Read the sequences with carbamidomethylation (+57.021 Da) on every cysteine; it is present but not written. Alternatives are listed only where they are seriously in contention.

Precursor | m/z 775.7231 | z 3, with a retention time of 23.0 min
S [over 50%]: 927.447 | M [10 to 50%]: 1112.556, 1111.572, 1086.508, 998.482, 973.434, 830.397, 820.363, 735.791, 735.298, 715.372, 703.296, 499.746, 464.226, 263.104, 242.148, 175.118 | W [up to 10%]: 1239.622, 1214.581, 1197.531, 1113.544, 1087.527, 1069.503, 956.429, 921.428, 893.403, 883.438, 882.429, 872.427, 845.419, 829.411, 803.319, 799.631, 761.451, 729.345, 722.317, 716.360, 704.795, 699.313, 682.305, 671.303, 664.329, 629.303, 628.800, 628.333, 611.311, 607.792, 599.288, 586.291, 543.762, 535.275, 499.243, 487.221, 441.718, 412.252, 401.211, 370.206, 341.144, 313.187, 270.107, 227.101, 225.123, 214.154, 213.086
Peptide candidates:
- IQQESGCK[Acetyl]IQIAPDSGGLPER (very high)
Mods: acetylation on K8
Precursor mass error: +1.9 ppm
Intensity explained: 65%
Backbone bonds with an ion: 13 of 20
Protein: Far upstream element-binding protein 1 (FUBP1, Q96AE4)
Residues: 126-146
Protein's organism: Homo sapiens
Precursor neutral mass: 2324.147 Da
Peak assignments:
175.12 y1
213.09 internal PD
214.15 a2
225.12 b2-17
227.10 internal PE
242.15 b2
313.19 internal QIA
370.21 b3
401.21 y3
412.25 internal K[Acetyl]IQ
464.23 y9(2+)
487.22 b8(2+)
499.24 b4
499.75 y10(2+)
543.76 b9(2+)
607.79 b10(2+)
611.31 y6-17
628.33 y6
664.33 b11(2+)
715.37 y7
830.40 y8
927.45 y9
973.43 b8
998.48 y10
1086.51 b9
1111.57 y11
1214.58 b10
1239.62 y12

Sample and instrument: Sample organism: Homo sapiens. The protease used was trypsin. The technique used to fragment the peptides was HCD.